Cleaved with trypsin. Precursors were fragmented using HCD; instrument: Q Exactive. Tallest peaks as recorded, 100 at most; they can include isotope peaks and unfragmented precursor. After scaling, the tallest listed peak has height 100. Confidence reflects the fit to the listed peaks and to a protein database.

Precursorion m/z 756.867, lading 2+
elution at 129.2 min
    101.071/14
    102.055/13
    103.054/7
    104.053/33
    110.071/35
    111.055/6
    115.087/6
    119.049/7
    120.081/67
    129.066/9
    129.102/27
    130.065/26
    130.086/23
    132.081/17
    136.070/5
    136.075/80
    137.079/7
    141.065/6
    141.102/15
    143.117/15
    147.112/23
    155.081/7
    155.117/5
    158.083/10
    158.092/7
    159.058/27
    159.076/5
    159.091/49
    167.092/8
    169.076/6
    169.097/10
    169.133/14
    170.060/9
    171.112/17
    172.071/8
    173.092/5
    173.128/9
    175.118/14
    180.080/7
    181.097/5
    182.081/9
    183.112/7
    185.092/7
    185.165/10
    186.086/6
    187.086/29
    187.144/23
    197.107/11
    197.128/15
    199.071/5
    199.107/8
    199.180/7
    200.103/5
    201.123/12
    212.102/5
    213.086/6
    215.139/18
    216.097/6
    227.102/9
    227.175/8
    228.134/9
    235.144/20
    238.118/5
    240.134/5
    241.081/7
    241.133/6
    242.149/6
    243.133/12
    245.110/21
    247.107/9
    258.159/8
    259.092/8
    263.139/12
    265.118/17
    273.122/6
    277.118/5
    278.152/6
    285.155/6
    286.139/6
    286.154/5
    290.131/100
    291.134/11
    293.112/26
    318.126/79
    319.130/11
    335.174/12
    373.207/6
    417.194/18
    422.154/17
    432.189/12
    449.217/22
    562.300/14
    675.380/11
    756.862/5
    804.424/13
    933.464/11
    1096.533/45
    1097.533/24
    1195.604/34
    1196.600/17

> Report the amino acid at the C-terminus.
K, lysine.

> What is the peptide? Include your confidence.
MWVYEEIINGMK [99%]

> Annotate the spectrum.
102.055: immonium E, 104.053: immonium M, 129.102: y1-H2O, 130.086: y1-NH3, 136.075: immonium Y, 137.079: immonium Y isotope, 147.112: y1, 159.091: immonium W, 278.152: y2, 285.155: internal ING, 290.131: a2, 291.134: a2 isotope, 318.126: b2, 319.130: b2 isotope, 335.174: y3, 417.194: b3, 422.154: internal YEE, 432.189: y4-NH3, 449.217: y4, 562.300: y5, 675.380: y6, 756.862: p 2+, 804.424: y7, 933.464: y8, 1096.533: y9, 1097.533: y9 isotope, 1195.604: y10, 1196.600: y10 isotope